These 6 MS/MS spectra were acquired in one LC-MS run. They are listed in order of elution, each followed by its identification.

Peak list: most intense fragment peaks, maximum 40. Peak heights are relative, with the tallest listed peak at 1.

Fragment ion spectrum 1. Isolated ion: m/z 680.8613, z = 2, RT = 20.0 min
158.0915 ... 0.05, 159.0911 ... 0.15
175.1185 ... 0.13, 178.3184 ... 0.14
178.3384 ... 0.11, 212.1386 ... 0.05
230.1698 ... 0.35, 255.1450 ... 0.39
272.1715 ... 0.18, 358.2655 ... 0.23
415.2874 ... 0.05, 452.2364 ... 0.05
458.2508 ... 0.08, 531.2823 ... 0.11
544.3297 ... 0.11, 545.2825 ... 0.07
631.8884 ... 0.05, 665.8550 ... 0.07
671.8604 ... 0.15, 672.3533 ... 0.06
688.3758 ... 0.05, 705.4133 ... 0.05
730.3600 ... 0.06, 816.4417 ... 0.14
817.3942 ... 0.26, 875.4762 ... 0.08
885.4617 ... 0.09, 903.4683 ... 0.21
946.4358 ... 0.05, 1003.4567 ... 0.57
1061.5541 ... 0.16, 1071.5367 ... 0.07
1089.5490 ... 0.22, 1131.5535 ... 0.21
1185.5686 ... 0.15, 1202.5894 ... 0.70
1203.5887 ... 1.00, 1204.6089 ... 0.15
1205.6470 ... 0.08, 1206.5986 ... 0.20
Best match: (+229.16)-KGESGQSWPR - 0.90; K(+229.16)GESGQSWPR - 0.05
Share of listed intensity explained: 57%
Cleavages seen: 9 of 9
Ion assignments for the leading candidate:
158.0915: y1-NH3
159.0911: W immonium
175.1185: y1
230.1698: cleaved tag
255.1450: y2-NH3
272.1715: y2
358.2655: b1
415.2874: b2
452.2364: b7^2
458.2508: y3
544.3297: b3
545.2825: y4
671.8604: p-H2O^2
672.3533: p-NH3^2
688.3758: b5
730.3600: y6
816.4417: b6
817.3942: y7
875.4762: a7
885.4617: b7-H2O
903.4683: b7
946.4358: y8
1003.4567: y9
1061.5541: a8
1071.5367: b8-H2O
1089.5490: b8

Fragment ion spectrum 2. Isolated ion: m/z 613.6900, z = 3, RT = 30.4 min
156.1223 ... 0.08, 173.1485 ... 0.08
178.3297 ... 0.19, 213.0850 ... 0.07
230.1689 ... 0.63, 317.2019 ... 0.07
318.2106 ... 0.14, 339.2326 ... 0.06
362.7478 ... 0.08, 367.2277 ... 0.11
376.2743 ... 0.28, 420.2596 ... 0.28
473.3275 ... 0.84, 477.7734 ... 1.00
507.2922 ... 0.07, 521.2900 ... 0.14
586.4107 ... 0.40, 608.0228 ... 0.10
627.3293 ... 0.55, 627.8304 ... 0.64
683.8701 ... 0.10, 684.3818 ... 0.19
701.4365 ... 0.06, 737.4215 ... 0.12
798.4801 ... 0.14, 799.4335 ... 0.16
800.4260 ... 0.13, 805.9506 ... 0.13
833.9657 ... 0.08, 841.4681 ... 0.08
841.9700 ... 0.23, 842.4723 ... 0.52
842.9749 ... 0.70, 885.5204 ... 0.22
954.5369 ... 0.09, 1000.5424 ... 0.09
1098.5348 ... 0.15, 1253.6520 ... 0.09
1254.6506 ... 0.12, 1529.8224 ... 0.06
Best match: (+229.16)-HK(+229.16)DDSPDLPK(+229.16) - 0.99
Share of listed intensity explained: 63%
Cleavages seen: 9 of 9
Peptide ends: one end was not made by the enzyme
Ion assignments:
213.0850: int(PD)
230.1689: cleaved tag
339.2326: a1
362.7478: b2^2
367.2277: b1
376.2743: y1
420.2596: b3^2
473.3275: y2
477.7734: b4^2
521.2900: b5^2
586.4107: y3
627.3293: b7^2
627.8304: b7^2 isotope
683.8701: b8^2
701.4365: y4
885.5204: y6
954.5369: b4
1000.5424: y7
1253.6520: b7
1254.6506: b7 isotope

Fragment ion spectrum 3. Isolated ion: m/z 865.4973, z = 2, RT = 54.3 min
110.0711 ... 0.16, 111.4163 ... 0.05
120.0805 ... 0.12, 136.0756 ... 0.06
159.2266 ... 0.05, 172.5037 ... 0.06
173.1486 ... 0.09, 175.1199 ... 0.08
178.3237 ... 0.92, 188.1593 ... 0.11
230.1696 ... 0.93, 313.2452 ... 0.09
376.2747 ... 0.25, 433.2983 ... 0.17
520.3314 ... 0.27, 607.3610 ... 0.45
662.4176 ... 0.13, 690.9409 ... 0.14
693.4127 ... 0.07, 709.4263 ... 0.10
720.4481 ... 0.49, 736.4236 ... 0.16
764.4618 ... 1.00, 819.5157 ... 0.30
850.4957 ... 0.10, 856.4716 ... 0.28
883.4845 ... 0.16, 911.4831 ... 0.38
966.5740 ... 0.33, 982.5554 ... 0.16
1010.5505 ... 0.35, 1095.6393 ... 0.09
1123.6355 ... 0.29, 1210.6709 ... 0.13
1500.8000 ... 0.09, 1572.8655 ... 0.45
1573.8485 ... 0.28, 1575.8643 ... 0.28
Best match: SDFGK(+229.16)FVLSSGK(+229.16) - 0.99
Share of listed intensity explained: 65%
Cleavages seen: 10 of 11
Ion assignments:
120.0805: F immonium
230.1696: cleaved tag
376.2747: y1
433.2983: y2
520.3314: y3
607.3610: y4
662.4176: y8^2
690.9409: y9^2
709.4263: int(FGK(+229.16)F)
720.4481: y5
764.4618: y10^2
819.5157: y6
883.4845: a6
911.4831: b6
966.5740: y7
982.5554: a7
1010.5505: b7
1095.6393: a8
1123.6355: b8
1210.6709: b9

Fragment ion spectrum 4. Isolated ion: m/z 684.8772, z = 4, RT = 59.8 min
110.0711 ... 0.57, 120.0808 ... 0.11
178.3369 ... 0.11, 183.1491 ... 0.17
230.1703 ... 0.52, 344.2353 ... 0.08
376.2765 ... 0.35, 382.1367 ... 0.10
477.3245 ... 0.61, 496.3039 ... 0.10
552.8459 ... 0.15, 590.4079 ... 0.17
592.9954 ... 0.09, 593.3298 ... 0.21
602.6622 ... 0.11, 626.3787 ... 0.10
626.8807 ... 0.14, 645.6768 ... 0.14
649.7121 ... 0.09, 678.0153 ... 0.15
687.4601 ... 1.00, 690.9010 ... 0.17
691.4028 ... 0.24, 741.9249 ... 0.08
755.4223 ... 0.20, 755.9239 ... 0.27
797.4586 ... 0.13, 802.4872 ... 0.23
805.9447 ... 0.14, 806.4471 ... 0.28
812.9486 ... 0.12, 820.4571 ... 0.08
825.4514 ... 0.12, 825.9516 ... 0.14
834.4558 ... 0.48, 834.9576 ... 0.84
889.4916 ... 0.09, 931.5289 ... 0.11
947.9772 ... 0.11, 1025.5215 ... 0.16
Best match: (+229.16)-FAEGK(+229.16)LFEETGHEDPITK(+229.16) selected as M+1 - 0.99
Share of listed intensity explained: 80%
Cleavages seen: 13 of 17
Ion assignments:
110.0711: H immonium
120.0808: F immonium
230.1703: cleaved tag
344.2353: y4^2
376.2765: y1
382.1367: int(HED)
477.3245: y2
496.3039: b5^2
552.8459: b6^2
590.4079: y3
626.3787: b7^2
626.8807: b7^2 isotope
687.4601: y4
690.9010: b8^2
691.4028: b8^2 isotope
755.4223: b9^2
755.9239: b9^2 isotope
802.4872: y5
805.9447: b10^2
806.4471: b10^2 isotope
825.4514: b11-H2O^2
825.9516: b11-H2O^2 isotope
834.4558: b11^2
834.9576: b11^2 isotope
931.5289: y6

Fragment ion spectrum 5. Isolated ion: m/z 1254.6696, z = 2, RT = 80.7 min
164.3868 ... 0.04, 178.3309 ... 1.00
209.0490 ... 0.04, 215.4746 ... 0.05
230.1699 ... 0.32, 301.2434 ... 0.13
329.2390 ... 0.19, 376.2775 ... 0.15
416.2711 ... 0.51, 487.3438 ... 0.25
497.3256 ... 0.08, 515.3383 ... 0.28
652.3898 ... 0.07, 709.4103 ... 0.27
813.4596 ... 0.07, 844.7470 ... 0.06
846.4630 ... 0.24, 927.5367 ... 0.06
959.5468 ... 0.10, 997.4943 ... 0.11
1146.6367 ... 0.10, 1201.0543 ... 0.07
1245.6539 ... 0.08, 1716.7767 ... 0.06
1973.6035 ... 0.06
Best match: (+229.16)-VSVPSNLSYGEWLHGFEK(+229.16) selected as M+1 - 0.95
Share of listed intensity explained: 63%
Cleavages seen: 9 of 17
Ion assignments:
230.1699: cleaved tag
301.2434: a1
329.2390: b1
376.2775: y1
416.2711: b2
487.3438: a3
497.3256: b3-H2O
515.3383: b3
652.3898: y3
709.4103: y4
813.4596: b6
846.4630: y5
959.5468: y6
1245.6539: p-NH3^2

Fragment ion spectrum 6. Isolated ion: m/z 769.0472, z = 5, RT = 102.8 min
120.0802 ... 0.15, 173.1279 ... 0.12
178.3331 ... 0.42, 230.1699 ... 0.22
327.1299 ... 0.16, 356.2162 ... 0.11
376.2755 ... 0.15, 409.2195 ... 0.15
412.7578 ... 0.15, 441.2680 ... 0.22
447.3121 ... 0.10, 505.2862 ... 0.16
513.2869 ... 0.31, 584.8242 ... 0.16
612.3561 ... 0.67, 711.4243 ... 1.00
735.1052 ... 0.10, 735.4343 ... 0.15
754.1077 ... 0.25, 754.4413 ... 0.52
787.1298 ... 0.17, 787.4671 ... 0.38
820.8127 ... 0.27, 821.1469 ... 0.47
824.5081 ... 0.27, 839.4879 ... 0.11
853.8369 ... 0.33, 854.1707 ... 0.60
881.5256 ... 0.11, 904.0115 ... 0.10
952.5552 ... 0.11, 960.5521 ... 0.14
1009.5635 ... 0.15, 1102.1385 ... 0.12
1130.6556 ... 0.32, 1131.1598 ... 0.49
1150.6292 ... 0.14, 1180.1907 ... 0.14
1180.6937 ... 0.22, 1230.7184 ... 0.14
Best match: (+229.16)-APDVVIGADTIVTVGGLILEK(+229.16)PVDK(+229.16)QDAYR selected as M+1 - 0.99
Share of listed intensity explained: 83%
Cleavages seen: 15 of 29
Ion assignments:
230.1699: cleaved tag
356.2162: int(ILE)
409.2195: y3
505.2862: y6^2
513.2869: b3
612.3561: b4
711.4243: b5
735.1052: y15^3
735.4343: y15^3 isotope
754.1077: y16^3
754.4413: y16^3 isotope
787.1298: y17^3
787.4671: y17^3 isotope
820.8127: y18^3
821.1469: y18^3 isotope
824.5081: b6
839.4879: y10^2
853.8369: y19^3
854.1707: y19^3 isotope
881.5256: b7
904.0115: y11^2
960.5521: y12^2
1009.5635: y6
1102.1385: y15^2
1130.6556: y16^2
1131.1598: y16^2 isotope
1150.6292: b10-H2O
1180.1907: y17^2
1180.6937: y17^2 isotope
1230.7184: y18^2

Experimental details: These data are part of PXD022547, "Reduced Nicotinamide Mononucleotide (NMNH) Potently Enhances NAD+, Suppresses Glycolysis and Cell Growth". Sample source (organism): Homo sapiens. Sample details: material: cultured cells. Proteins were cut into peptides with trypsin. Fragmentation: HCD; instrument: Orbitrap Fusion Lumos.